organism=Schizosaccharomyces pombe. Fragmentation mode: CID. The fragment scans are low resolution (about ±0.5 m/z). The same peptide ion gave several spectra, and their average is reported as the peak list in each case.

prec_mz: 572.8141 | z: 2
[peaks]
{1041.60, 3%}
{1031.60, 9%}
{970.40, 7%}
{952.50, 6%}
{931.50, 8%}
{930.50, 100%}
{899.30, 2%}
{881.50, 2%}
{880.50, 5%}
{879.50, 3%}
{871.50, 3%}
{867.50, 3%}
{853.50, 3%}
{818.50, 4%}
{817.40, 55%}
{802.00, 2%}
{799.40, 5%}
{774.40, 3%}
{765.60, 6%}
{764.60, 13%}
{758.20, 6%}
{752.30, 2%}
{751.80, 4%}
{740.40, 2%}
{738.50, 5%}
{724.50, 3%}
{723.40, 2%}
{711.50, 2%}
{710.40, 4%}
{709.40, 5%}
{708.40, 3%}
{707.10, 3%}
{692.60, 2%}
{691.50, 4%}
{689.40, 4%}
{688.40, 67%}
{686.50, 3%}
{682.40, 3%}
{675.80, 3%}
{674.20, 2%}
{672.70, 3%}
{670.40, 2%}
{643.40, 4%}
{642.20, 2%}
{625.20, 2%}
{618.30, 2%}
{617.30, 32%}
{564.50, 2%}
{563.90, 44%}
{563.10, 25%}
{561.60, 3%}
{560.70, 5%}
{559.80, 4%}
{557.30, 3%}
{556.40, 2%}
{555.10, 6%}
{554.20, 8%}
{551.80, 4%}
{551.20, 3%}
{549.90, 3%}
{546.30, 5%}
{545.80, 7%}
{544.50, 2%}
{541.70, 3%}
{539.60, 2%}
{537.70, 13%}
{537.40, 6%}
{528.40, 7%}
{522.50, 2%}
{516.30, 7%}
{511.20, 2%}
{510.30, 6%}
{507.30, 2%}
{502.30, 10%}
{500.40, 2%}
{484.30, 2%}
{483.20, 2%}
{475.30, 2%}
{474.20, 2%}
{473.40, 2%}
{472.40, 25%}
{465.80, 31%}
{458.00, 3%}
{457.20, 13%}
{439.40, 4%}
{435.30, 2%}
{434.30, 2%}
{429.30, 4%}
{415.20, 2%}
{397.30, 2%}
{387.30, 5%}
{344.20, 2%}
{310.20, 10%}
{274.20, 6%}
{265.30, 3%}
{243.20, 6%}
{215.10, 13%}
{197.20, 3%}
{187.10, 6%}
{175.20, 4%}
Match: ITLEADDLVR (confident)
PTMs: none | Formula: C49H85N13O18 | Order not fixed by the main ion series: none
Ion assignments:
y1	175.20
a2	187.10
b2-H2O	197.20
b2	215.10
y2	274.20
b3-H2O	310.20
y3	387.30
a4	429.30
b4	457.20
y8++	465.80
y4-H2O	484.30
y4	502.30
b5-H2O	510.30
b5-H2O iso1	511.20
b5	528.40
precursor-H2O++	563.90
y5	617.30
y5 iso1	618.30
b6	643.40
y6	688.40
y6 iso1	689.40
b7-H2O	740.40
y7-H2O	799.40
y7	817.40
y7 iso1	818.50
b8-H2O	853.50
b8	871.50
y8	930.50
y8 iso1	931.50
b9-H2O	952.50
y9	1031.60